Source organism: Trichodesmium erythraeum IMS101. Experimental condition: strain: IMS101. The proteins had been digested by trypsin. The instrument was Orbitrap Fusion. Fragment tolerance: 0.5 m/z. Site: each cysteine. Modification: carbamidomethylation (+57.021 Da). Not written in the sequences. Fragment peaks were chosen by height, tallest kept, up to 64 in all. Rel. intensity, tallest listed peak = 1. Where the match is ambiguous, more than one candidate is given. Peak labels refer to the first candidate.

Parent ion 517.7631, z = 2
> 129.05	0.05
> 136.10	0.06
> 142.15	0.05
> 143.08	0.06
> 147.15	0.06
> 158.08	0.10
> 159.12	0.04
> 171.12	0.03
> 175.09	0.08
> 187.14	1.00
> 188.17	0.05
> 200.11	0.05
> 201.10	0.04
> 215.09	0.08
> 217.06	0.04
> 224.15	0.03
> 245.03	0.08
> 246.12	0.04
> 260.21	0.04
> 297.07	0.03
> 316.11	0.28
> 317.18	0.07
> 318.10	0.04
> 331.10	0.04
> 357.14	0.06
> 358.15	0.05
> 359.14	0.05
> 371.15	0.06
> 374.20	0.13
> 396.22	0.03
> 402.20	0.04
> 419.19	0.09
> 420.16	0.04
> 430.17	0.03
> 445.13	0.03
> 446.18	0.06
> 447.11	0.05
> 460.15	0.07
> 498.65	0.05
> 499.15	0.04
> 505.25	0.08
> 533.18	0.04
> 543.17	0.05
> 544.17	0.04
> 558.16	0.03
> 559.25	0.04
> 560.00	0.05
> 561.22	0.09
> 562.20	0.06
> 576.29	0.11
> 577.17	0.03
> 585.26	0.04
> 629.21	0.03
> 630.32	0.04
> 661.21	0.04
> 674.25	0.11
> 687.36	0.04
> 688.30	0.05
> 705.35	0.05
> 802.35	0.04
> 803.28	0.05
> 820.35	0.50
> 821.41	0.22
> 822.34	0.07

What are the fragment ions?
147.15 is y1 +K, 260.21 is y2 +I, 374.20 is y3 +N, 505.25 is y4 +M, 576.29 is y5 +A, 705.35 is y6 +E, 820.35 is y7 +D, 215.09 is b2 +TI, 661.21 is b6, 129.05 is y1-H2O, 357.14 is y3-NH3, 559.25 is y5-NH3, 687.36 is y6-H2O, 688.30 is y6-NH3, 802.35 is y7-H2O, 187.14 is a2, 577.17 is y5 iso1, 821.41 is y7 iso1

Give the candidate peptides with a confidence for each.
TIDEAMNIK
Confidence in the match: near certain, 99%

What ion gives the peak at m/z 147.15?
The signal at m/z 147.15 corresponds to y1, namely the last residue (K), charge 1+.

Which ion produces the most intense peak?
The peak at m/z 187.14 is the ion a2, which here means the first 2 residues (TI), charge 1+, minus CO.

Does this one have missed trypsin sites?
Zero.

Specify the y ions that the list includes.
y1, y2, y3, y4, y5, y6 and y7.